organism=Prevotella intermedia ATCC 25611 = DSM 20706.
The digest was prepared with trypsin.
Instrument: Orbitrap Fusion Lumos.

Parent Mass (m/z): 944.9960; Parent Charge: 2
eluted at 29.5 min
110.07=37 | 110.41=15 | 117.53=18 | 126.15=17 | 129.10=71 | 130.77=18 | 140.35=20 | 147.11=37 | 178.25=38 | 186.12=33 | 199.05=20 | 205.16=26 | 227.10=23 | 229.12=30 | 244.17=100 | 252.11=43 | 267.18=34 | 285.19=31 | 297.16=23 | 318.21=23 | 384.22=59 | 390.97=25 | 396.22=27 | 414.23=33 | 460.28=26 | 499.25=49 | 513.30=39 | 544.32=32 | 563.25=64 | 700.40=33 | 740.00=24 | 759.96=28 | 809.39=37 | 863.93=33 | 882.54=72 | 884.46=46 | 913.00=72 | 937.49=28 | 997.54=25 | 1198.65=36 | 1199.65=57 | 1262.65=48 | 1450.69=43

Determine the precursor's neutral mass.
It comes to 1887.977 Da, via (m/z − 1.00728) × 2.

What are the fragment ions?
y2 = 244.17 | parent-CH4SO++ = 913.00 | y1-H2O = 129.10 | y5 = 563.25 | y4-CH4SO = 384.22 | y5-CH4SO = 499.25 | y11 = 1262.65 | b5 = 513.30 | y7 = 809.39 | y1 = 147.11 | y11-CH4SO = 1198.65 | b3-H2O = 267.18 | b2 = 186.12 | b4 = 414.23 | internal PEKVFV = 700.40 | b3 = 285.19 | b4-H2O = 396.22

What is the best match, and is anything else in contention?
  GKVEVNPEKVFVN(+0.98)GM(+15.99)PK - 90%

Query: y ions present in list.
y1, y2, y5, y7 and y11.

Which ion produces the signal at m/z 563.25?
m/z 563.25 is y5: the last 5 residues (NGMPK), charge 1+.